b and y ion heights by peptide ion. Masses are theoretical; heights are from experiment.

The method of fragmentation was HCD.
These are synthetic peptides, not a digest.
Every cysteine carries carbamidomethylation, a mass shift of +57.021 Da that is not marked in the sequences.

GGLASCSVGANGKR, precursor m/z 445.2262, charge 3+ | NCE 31
115.050 = 5 b2, 175.119 = 22 y1, 228.134 = 38 b3, 237.643 = 2 y4^2, 299.171 = 5 b4,
301.672 = 4 y6^2, 351.206 = 5 y7^2, 360.235 = 5 y3, 394.722 = 8 y8^2, 474.278 = 11 y4,
474.738 = 33 y9^2, 518.254 = 57 y10^2, 545.315 = 8 y5, 553.772 = 48 y11^2, 602.337 = 100 y6,
610.314 = 3 y12^2, 638.825 = 2 y13^2, 701.405 = 30 y7, 788.437 = 51 y8, 948.468 = 5 y9

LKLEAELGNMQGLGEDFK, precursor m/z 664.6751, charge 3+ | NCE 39
147.113 = 66 y1, 242.186 = 26 b2, 294.181 = 95 y2, 355.270 = 12 b3, 409.208 = 36 y3,
484.313 = 5 b4, 538.251 = 9 y4, 555.350 = 8 b5, 595.272 = 67 y5, 684.393 = 28 b6,
708.356 = 21 y6, 765.378 = 100 y7, 797.477 = 12 b7, 854.498 = 12 b8, 893.436 = 8 y8,
968.541 = 31 b9

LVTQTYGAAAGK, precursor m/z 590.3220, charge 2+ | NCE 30
147.113 = 10 y1, 204.134 = 28 y2, 213.160 = 79 b2, 275.171 = 18 y3, 314.207 = 14 b3,
346.208 = 17 y4, 417.246 = 6 y5, 433.722 = 4 y9^2, 442.266 = 2 b4, 474.267 = 40 y6,
484.246 = 17 y10^2, 543.314 = 2 b5, 637.330 = 48 y7, 738.378 = 100 y8, 866.437 = 22 y9,
967.484 = 92 y10, 1066.553 = 6 y11

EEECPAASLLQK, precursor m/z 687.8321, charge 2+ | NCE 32
147.113 = 6 y1, 259.092 = 15 b2, 275.171 = 8 y2, 388.135 = 8 b3, 388.255 = 11 y3,
414.253 = 20 y8^2, 494.268 = 8 y9^2, 501.340 = 6 y4, 548.166 = 2 b4, 588.372 = 16 y5,
659.409 = 18 y6, 730.446 = 13 y7, 827.499 = 100 y8, 987.529 = 14 y9, 1116.572 = 9 y10

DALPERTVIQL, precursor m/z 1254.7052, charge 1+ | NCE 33
260.160 = 1 y2, 300.155 = 1 b3, 373.245 = 1 y3, 682.352 = 10 b6, 729.462 = 23 y6,
783.400 = 4 b7, 882.468 = 3 b8, 955.557 = 8 y8, 995.552 = 4 b9, 1068.641 = 3 y9,
1123.611 = 8 b10, 1139.678 = 100 y10

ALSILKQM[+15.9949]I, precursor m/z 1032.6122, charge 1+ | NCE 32
132.102 = 3 y1, 185.128 = 20 b2, 272.160 = 70 b3, 279.137 = 10 y2, 385.245 = 100 b4,
407.196 = 21 y3, 498.329 = 43 b5, 535.291 = 99 y4, 626.424 = 13 b6, 648.375 = 50 y5,
754.482 = 94 b7, 761.459 = 12 y6, 848.491 = 13 y7, 901.518 = 20 b8

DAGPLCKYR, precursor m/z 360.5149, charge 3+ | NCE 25
175.119 = 5 y1, 187.071 = 12 b2, 233.642 = 2 y3^2, 244.093 = 1 b3, 313.658 = 4 y4^2,
338.182 = 9 y2, 341.146 = 1 b4, 370.200 = 5 y5^2, 418.726 = 39 y6^2, 447.237 = 100 y7^2,
453.213 = 1 b8^2, 454.230 = 1 b5, 466.277 = 10 y3, 482.755 = 12 y8^2, 626.308 = 27 y4,
739.392 = 15 y5, 836.445 = 1 y6

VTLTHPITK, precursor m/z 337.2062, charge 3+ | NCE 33
147.113 = 26 y1, 201.123 = 6 b2, 229.652 = 3 y4^2, 248.160 = 53 y2, 298.182 = 10 y5^2,
348.706 = 6 y6^2, 361.245 = 9 y3, 405.248 = 3 y7^2, 458.297 = 100 y4, 595.356 = 7 y5,
696.404 = 18 y6, 809.488 = 2 y7